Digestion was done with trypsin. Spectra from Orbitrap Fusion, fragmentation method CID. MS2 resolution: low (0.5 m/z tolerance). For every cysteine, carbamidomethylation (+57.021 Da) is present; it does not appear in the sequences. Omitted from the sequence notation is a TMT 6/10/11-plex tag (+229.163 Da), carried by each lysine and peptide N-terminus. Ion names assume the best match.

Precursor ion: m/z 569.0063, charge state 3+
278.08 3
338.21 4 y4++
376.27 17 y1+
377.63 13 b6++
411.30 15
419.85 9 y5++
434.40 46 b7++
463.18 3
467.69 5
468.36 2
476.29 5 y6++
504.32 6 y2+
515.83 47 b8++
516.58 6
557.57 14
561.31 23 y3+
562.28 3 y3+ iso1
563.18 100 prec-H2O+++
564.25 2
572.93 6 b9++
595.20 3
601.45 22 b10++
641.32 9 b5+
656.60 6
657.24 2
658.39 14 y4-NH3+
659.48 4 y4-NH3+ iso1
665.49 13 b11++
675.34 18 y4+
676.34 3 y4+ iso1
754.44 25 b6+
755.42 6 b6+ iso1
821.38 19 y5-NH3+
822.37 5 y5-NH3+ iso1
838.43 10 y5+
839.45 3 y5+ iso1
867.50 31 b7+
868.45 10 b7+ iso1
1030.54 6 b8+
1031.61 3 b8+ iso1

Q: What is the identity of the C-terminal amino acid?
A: Lysine, i.e. K.

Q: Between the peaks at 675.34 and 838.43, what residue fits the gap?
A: The peaks are 163.09 apart, matching tyrosine (Y) with residue mass 163.06.

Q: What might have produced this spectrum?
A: GPSGLLLYNGQK 0.99